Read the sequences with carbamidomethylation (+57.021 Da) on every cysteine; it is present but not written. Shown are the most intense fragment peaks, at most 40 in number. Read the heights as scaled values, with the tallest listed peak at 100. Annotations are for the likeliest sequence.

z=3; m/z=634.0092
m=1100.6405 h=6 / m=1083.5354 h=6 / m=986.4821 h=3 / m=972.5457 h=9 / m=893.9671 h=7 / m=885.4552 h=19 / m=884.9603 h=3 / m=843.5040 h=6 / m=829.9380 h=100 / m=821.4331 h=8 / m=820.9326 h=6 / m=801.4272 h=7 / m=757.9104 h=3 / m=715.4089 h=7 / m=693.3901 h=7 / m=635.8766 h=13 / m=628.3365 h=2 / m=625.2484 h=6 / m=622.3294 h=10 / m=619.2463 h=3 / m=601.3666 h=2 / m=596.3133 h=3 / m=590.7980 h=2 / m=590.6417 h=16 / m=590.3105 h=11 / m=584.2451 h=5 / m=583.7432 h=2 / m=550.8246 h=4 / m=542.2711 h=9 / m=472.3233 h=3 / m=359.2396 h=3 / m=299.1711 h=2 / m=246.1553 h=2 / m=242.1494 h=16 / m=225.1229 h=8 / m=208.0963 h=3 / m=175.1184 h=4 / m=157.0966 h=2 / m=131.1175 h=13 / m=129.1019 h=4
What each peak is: 175.1184 y1 +R, 246.1553 y2 +A, 359.2396 y3 +I, 472.3233 y4 +I, 601.3666 y5 +E, 715.4089 y6 +N, 843.5040 y7 +K, 972.5457 y8 +E, 1100.6405 y9 +K, 550.8246 y9^2, 635.8766 y11^2 +GL, 693.3901 y12^2 +D, 757.9104 y13^2 +E, 801.4272 y14^2 +S, 829.9380 y15^2 +G, 893.9671 y16^2 +Q, 596.3133 y16^3, 242.1494 b2 +LQ, 299.1711 b3 +G, 820.9326 y15-H2O^2, 884.9603 y16-H2O^2, 885.4552 y16-NH3^2, 225.1229 b2-NH3, 628.3365 prec-NH3^3, 821.4331 y15-H2O^2 13C
What it could be:
- LQGSEDGLKEKNEIIAR (very strong, 99%)
Modified residues: none | Molecular formula: C80H138N24O29 | Theoretical neutral mass: 1899.0062 Da | Matched intensity: 72% | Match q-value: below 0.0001 | Measured neutral mass: 1899.006 Da | Order not fixed by the main ion series: G7-L8

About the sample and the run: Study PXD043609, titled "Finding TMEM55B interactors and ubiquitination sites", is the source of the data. Species sampled: Homo sapiens. The study asks how the lysosomal protein TMEM55B coordinates cellular responses to oxidative stress. GFP-tagged TMEM55B (wild type or the PPXY-motif mutant P66A) was immunoprecipitated from U2OS cells treated with or without sodium arsenite, and the interactors and ubiquitination sites of TMEM55B were identified by mass spectrometry. Sample conditions: strain: U2OS; material: cells; genotype: overexpression of TMEM55B-GFP; extract: GFP immunoprecipitation, gel bands. Enzyme used for proteolysis: trypsin. Mass spectrometer Orbitrap Fusion Lumos, fragmentation HCD.